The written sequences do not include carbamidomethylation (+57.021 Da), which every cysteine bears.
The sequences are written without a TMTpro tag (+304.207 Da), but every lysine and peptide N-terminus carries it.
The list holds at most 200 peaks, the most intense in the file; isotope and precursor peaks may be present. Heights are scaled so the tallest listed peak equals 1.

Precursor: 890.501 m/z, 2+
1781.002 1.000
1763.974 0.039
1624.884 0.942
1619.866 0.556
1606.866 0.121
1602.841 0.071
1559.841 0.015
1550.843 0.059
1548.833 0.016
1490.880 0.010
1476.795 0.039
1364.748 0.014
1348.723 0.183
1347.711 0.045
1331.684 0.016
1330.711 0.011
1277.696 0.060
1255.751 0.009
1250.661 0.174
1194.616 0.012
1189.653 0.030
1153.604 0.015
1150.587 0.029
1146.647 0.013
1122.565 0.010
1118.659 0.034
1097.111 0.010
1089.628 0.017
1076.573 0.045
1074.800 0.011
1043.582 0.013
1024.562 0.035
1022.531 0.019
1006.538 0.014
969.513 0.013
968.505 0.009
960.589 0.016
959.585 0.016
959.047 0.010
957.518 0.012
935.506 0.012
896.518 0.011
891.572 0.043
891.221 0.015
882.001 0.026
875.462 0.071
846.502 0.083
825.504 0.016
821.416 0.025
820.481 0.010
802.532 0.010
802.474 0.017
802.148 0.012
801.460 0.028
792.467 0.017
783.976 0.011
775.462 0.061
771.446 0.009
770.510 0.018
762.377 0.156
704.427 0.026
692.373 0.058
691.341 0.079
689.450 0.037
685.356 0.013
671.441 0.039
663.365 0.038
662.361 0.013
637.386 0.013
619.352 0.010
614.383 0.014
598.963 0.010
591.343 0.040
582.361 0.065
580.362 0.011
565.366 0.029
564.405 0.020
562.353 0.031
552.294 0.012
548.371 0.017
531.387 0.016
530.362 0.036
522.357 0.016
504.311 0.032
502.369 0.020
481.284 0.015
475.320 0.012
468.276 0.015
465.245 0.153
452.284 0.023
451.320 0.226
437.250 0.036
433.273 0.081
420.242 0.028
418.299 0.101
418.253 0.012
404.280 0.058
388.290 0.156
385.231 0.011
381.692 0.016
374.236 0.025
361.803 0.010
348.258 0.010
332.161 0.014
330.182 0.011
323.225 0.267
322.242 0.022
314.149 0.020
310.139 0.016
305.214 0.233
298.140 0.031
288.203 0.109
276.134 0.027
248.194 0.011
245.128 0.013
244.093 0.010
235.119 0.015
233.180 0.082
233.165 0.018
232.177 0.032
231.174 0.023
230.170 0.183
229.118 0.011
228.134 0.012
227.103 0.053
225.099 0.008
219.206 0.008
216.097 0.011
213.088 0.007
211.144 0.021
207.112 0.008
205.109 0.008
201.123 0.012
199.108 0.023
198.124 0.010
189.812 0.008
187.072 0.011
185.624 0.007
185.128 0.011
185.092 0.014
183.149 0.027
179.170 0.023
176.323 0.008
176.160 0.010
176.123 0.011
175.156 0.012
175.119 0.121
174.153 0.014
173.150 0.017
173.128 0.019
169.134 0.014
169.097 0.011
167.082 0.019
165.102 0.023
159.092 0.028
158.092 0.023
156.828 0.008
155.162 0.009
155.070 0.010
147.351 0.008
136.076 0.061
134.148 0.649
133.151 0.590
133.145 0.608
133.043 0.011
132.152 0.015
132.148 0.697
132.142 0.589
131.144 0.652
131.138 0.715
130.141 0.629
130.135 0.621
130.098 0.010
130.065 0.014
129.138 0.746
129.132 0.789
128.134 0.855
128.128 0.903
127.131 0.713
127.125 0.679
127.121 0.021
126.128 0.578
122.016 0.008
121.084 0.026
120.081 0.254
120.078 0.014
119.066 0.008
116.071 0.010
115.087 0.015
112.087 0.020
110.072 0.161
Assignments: 175.119 y1, 288.203 y2, 692.373 y6, 821.416 y7, 1076.573 y10, 1189.653 y11, 433.273 b1, 504.311 b2, 591.343 b3, 704.427 b4, 775.462 b5, 846.502 b6, 959.585 b7, 158.092 y1-NH3, 1330.711 y13-NH3, 112.087 imm. R-NH3, 120.081 imm. F, 305.214 intact tag, 126.128 reporter, 127.121 reporter, 127.125 reporter, 127.131 reporter, 128.128 reporter, 128.134 reporter, 129.132 reporter, 129.138 reporter, 130.135 reporter, 130.141 reporter, 131.138 reporter, 131.144 reporter, 132.142 reporter, 132.148 reporter, 132.152 reporter, 133.145 reporter, 133.151 reporter, 134.148 reporter, 121.084 imm. F 13C, 176.123 y1 13C, 960.589 b7 13C
Likeliest peptide: QASLAALEGFAELR [0.90]
Mods: only the fixed ones
Monoisotopic mass: 1778.9851 Da
Intensity explained: 63%
Bonds covered: 10 of 13
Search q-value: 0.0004
Neutral mass: 1778.987 Da
Residues the ladder does not order: G9-E12

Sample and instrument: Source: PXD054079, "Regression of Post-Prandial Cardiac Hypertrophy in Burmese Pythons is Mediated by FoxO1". organism=Python bivittatus. Conditions of this sample: material: heart ventricle tissue; mixed: pooled feeding timepoints (TMT multiplex). The enzyme used for digestion was trypsin. Acquisition instrument: Q Exactive HF-X. Multiply charged fragments may be listed at their singly charged m/z, since the data were charge-deconvoluted.